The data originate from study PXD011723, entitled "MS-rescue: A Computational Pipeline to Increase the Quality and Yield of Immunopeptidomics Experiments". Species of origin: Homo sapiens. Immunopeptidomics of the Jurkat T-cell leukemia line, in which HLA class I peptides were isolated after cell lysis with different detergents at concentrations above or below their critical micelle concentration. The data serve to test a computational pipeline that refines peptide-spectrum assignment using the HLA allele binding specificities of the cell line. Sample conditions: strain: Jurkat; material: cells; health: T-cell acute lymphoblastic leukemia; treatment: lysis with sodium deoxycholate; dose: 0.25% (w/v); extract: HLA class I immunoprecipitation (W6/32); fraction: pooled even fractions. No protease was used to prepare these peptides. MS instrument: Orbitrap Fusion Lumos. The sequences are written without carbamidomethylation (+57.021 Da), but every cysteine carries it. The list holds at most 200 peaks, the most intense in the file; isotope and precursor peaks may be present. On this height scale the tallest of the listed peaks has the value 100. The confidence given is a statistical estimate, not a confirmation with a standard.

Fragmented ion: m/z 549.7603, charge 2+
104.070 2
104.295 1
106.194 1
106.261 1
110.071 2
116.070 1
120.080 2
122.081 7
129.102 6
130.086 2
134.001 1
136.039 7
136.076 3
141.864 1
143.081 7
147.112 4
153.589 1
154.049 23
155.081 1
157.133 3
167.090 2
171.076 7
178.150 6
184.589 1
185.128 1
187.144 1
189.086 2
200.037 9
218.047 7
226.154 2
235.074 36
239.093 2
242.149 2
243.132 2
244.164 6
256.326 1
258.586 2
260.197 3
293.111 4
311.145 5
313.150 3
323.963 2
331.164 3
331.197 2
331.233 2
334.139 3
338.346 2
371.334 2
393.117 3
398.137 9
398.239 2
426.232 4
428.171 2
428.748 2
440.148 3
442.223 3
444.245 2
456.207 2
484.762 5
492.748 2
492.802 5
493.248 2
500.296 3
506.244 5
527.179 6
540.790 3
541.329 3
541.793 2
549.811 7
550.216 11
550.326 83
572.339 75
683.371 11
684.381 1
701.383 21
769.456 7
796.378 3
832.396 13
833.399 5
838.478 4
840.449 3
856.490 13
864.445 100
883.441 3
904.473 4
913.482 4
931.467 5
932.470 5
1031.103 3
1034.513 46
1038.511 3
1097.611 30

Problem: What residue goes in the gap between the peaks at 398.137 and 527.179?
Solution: A difference of 129.042 is observed; it matches glutamate (E), residue mass 129.043.

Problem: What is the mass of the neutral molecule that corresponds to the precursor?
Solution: Mass (neutral) 1097.506 Da, computed as (m/z − 1.00728) × 2.

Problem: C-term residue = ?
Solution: It is lysine (K).

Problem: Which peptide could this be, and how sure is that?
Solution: SM(+15.99)YEPGSALK
Match probability: 0.99

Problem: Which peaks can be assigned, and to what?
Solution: 864.445 -> y8 | 572.339 -> y6 | 235.074 -> b2 | 701.383 -> y7 | 683.371 -> y7-H2O | 398.137 -> b3 | 171.076 -> b2-CH4SO | 129.102 -> y1-H2O | 527.179 -> b4 | 506.244 -> y9++ | 147.112 -> y1 | 426.232 -> int PGSAL | 293.111 -> int YE | 313.150 -> int PGSA | 136.076 -> Imm-Y | 157.133 -> int AL-CO | 334.139 -> b3-CH4SO | 260.197 -> y2 | 440.148 -> int M(+15.99)YE | 331.233 -> y3 | 130.086 -> y1-NH3 | 185.128 -> int AL | 155.081 -> int PG

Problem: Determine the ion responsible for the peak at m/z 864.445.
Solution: m/z 864.445 is assigned as y8, that is, the last 8 residues (YEPGSALK), charge 1+.